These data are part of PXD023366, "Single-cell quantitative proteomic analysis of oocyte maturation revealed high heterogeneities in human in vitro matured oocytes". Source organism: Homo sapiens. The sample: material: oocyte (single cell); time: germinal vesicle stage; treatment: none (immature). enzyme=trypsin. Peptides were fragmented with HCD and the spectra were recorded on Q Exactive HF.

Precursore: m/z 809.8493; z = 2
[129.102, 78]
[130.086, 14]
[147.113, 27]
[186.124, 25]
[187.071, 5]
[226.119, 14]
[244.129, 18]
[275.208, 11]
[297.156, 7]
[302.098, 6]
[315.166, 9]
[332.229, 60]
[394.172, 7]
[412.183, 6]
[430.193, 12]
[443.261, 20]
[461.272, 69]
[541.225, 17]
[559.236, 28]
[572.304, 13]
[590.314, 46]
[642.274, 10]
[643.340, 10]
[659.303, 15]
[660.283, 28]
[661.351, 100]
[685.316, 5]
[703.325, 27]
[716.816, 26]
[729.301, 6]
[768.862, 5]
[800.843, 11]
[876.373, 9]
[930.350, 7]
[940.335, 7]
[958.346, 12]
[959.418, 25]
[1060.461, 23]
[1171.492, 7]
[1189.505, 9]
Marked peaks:
147.113 y1
275.208 y2
332.229 y3
461.272 y4
590.314 y5
661.351 y6
959.418 y8
1060.461 y9
1189.505 y10
659.303 y11 2+
716.816 y12 2+
187.071 b2
302.098 b3
430.193 b4
559.236 b5
660.283 b6
958.346 b8
129.102 y1-H2O
130.086 y1-NH3
443.261 y4-H2O
572.304 y5-H2O
643.340 y6-H2O
1171.492 y10-H2O
412.183 b4-H2O
541.225 b5-H2O
642.274 b6-H2O
940.335 b8-H2O
930.350 a8
800.843 precursor-H2O 2+
186.124 internal GK
244.129 internal DK
297.156 internal EGK-H2O
315.166 internal EGK
Proposed peptide: ADDKETC[+47.9847]FAEEGKK
How sure: fairly high
Modified residues: trioxidation on C7 | Molecular formula: C65H103N17O29S | Backbone bonds with an ion: 11 of 13 | Species: Homo sapiens | Order taken from the database: A1-D2, C7-F8